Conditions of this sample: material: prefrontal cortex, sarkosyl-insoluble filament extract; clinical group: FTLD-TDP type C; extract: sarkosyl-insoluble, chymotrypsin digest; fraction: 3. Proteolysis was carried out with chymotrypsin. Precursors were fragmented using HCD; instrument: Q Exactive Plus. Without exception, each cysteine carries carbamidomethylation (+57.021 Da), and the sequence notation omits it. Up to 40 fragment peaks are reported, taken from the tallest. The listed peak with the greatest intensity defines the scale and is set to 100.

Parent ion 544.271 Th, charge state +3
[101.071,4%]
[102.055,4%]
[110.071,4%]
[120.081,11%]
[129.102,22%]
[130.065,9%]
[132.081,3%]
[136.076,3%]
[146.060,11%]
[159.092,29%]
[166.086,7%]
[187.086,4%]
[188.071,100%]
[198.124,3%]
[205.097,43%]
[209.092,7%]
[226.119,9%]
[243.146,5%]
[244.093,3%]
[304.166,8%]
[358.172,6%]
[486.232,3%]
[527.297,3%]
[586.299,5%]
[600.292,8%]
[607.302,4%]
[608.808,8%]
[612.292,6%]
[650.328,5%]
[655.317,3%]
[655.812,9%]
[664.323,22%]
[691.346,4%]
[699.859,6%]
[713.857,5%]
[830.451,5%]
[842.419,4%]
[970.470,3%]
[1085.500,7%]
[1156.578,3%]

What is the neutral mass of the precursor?
(m/z − 1.00728) × 3 = 1629.791 Da.

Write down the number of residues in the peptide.
12 residues in total.

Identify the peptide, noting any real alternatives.
NKDQWEERIQVW 0.98

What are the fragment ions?
Q immonium = 101.071; E immonium = 102.055; W immonium = 159.092; y1-H2O = 187.086; y1 = 205.097; b2-NH3 = 226.119; b2 = 243.146; y2 = 304.166; b3 = 358.172; b4 = 486.232; y4-H2O = 527.297; b9(2+) = 600.292; b10-H2O(2+) = 655.317; b10-NH3(2+) = 655.812; b10(2+) = 664.323; b11(2+) = 713.857; y6 = 830.451